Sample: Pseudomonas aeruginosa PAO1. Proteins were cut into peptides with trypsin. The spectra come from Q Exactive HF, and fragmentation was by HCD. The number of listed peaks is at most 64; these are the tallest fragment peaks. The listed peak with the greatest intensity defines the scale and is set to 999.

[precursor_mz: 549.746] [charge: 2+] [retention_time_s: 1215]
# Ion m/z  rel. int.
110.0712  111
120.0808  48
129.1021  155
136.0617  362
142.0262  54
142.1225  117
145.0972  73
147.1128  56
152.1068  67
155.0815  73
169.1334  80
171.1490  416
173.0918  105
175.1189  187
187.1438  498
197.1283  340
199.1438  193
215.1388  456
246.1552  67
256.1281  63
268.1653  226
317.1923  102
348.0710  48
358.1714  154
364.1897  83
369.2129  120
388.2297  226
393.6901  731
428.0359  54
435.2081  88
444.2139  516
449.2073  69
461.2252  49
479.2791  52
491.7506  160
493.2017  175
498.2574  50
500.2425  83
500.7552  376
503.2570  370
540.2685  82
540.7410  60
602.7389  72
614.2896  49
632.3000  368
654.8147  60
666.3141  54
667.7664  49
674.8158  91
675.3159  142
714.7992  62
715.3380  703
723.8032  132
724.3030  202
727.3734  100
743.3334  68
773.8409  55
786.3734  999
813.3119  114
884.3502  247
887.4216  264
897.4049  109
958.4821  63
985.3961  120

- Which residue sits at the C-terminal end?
  The residue is arginine (R).

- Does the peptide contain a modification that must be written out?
  Yes. Present: phosphorylation on T4.

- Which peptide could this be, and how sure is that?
  LTAT[Phospho]EDAAAR [99%]

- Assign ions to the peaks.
  y1 +R at 175.1189; y2 +A at 246.1552; y3 +A at 317.1923; y4 +A at 388.2297; y5 +D at 503.2570; y6 +E at 632.3000; y7 +T[Phospho] at 813.3119; y8 +A at 884.3502; y9 +T at 985.3961; y9(2+) at 493.2017; b2 +LT at 215.1388; y6-18 at 614.2896; y7-98 at 715.3380; y7-98(2+) at 358.1714; y8-98 at 786.3734; y8-98(2+) at 393.6901; y9-98 at 887.4216; y9-98(2+) at 444.2139; b2-18 at 197.1283; b3-18 at 268.1653; b4-98 at 369.2129; b5-98 at 498.2574; a2 at 187.1438; parent-98(2+) at 500.7552; parent-18(2+) at 540.7410; internal-TA-28 at 145.0972; internal-TA-18 at 155.0815; internal-TA at 173.0918

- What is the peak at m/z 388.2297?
  m/z 388.2297 is y4: the last 4 residues (AAAR), charge 1+.

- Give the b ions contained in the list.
  b2.

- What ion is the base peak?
  The peak at m/z 786.3734 is assigned to y8-98, which represents the last 8 residues (ATEDAAAR), charge 1+ after loss of phosphoric acid.

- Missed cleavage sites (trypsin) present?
  None present.